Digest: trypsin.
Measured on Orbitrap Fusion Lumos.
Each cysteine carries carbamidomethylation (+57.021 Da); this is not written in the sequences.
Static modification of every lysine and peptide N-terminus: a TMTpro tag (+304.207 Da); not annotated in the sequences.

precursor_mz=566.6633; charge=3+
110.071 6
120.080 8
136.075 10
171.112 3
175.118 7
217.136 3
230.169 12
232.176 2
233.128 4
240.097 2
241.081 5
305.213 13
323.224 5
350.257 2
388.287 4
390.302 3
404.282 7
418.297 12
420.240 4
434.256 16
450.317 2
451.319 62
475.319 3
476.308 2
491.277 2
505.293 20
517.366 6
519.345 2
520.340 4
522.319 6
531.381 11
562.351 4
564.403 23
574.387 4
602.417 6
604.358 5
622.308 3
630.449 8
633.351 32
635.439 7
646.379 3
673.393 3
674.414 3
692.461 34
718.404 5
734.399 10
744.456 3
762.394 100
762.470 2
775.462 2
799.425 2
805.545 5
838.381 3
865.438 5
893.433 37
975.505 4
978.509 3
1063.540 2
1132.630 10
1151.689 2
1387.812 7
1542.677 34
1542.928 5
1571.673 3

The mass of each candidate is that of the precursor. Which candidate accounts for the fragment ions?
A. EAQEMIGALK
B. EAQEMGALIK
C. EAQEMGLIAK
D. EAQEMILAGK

The answer is A, EAQEMIGALK.

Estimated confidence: 0.99
Fragment ions:
| m/z | ion |
|---|---|
| 451.319 | y1+ |
| 564.403 | y2+ |
| 635.439 | y3+ |
| 692.461 | y4+ |
| 805.545 | y5+ |
| 434.256 | b1+ |
| 505.293 | b2+ |
| 633.351 | b3+ |
| 762.394 | b4+ |
| 893.433 | b5+ |
| 1063.540 | b7+ |
| 734.399 | a4+ |
| 865.438 | a5+ |
| 171.112 | IG internal |
| 305.213 | cleaved tag |